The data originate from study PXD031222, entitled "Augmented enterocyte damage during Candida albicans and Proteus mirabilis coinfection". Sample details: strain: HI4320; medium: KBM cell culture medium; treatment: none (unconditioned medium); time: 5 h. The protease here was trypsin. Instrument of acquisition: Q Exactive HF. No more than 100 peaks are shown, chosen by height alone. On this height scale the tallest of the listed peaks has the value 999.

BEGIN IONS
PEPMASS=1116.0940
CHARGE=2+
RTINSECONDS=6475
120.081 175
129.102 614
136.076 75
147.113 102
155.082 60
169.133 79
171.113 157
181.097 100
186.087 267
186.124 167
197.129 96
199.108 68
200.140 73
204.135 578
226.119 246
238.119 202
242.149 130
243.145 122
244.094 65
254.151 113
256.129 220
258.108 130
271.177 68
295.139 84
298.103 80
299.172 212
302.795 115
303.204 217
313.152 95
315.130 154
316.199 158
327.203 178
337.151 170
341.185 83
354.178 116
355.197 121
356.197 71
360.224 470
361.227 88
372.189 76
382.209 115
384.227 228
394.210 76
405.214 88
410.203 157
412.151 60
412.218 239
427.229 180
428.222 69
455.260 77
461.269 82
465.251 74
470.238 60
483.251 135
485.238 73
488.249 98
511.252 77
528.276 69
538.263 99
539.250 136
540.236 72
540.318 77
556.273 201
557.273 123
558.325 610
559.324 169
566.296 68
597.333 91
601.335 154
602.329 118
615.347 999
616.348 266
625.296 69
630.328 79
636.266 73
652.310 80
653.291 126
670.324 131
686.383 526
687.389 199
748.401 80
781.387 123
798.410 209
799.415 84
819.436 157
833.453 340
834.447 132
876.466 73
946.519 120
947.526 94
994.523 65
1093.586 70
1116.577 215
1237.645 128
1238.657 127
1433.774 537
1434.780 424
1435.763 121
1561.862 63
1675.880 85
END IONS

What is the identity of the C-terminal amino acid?
K, that is, lysine.

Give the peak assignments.
y1	147.113
y2	204.135
y3	303.204
y4	360.224
y5	461.269
y6	558.325
y7	615.347
y8	686.383
y9	833.453
y13	1237.645
y15	1433.774
y16	1561.862
b3	242.149
b4	299.172
b5	427.229
b6	556.273
b7	670.324
b8	798.410
b10	994.523
y1-H2O	129.102
y2-H2O	186.124
y6-H2O	540.318
y7-H2O	597.333
b5-NH3	410.203
b6-H2O	538.263
b6-NH3	539.250
b7-H2O	652.310
b7-NH3	653.291
b8-NH3	781.387
a4	271.177
a6	528.276
int GP	155.082
int PV-CO	169.133
int GL	171.113
int PT-H2O	181.097
int GQ	186.087
int PV	197.129
int PT	199.108
int AGP	226.119
int GPT-H2O	238.119
int NK	243.145
int EN	244.094
int PVG	254.151
int GPT	256.129
int QE	258.108
int GPTG	313.152
int GQE	315.130
int PVGS	341.185
int ENK-H2O	354.178
int PTGV	355.197
int ENK	372.189
int GSFL	405.214
int PTGVG	412.218
int PVGSF	488.249
int PVGSFL	601.335
imm(F)	120.081
y4 13C	361.227
b6 13C	557.273
y6 13C	559.324
y7 13C	616.348
y8 13C	687.389
b8 13C	799.415
y13 13C	1238.657
y15 13C	1434.780

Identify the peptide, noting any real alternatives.
AGLGQENKPVGSFLFAGPTGVGK, near certain, 99%

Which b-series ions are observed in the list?
b3, b4, b5, b6, b7, b8 and b10.

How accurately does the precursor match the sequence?
The theoretical value, m/z 1116.0946, yields a relative error of -0.5 ppm.

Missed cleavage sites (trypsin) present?
No missed cleavages.